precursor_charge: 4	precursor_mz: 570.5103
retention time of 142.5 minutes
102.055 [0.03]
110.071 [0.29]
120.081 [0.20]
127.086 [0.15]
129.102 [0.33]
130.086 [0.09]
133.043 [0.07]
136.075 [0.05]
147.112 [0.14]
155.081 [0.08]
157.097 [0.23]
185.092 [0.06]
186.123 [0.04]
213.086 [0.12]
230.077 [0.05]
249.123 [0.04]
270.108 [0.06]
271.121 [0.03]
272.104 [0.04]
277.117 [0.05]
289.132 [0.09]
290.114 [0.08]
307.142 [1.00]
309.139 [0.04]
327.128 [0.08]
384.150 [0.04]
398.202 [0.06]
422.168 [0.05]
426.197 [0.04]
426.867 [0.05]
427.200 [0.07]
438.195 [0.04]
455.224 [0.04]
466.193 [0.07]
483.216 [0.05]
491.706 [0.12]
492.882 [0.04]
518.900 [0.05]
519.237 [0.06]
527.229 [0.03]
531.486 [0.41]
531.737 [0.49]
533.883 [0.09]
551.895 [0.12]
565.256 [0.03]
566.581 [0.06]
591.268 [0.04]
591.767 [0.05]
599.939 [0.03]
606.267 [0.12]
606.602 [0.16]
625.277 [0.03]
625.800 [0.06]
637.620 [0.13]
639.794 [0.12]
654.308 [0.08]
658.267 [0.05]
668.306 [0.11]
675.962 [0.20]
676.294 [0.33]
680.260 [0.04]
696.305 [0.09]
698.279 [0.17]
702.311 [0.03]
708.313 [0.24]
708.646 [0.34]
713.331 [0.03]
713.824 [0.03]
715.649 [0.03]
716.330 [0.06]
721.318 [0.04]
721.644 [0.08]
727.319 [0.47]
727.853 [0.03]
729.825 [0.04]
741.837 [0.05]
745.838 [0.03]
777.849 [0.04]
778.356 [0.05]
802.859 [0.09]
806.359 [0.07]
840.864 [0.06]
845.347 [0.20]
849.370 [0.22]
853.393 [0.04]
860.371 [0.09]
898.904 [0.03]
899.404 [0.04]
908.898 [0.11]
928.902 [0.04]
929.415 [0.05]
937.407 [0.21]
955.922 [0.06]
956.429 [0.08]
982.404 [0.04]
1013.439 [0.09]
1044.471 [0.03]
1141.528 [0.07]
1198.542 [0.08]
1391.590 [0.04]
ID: VGPDNVPREFGEHFEFDC[Carbamidomethyl]K
Confidence: firm, 99%
Modifications: carbamidomethylation on C18
Chemical formula: C101H143N27O32S
Error: +0.3 ppm
Species: Homo sapiens
Residues whose order the peaks leave open: P7-E9, F10-E12, E15-F16
Assigned peaks:
  102.06 imm(E)
  110.07 imm(H)
  120.08 imm(F)
  127.09 internal GP-28
  129.10 a2
  130.09 y1-17
  133.04 imm(C(cam))
  147.11 y1
  155.08 internal GP
  157.10 b2
  185.09 internal PD-28
  213.09 internal PD
  230.08 internal DN
  249.12 internal EF-28
  270.11 internal GPD
  277.12 internal EF
  289.13 y2-18
  290.11 y2-17
  307.14 y2
  327.13 internal PDN
  384.15 internal GPDN
  422.17 y3
  426.20 internal PDNV
  455.22 a5
  466.19 b5-17
  483.22 b5
  491.71 y7(2+)
  531.49 y17(4+)
  531.74 y17(4+) M+1
  565.26 b6-17
  566.58 y13(3+)
  637.62 y15(3+)
  658.27 y10(2+)
  675.96 y16(3+)
  676.29 y16(3+) M+1
  698.28 y5
  708.31 y17(3+)
  708.65 y17(3+) M+1
  716.33 internal PREFGE
  727.32 y18(3+)
  840.86 y13-17(2+)
  845.35 y6
  849.37 y13(2+)
  898.90 y14(2+)
  899.40 y14(2+) M+1
  955.92 y15(2+)
  956.43 y15(2+) M+1
  982.40 y7
  1013.44 y16(2+)

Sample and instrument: The sample was taken from Homo sapiens. The sample: material: colorectal tissue, microdissected cells (FFPE); clinical group: normal mucosa. Acquired with HCD fragmentation.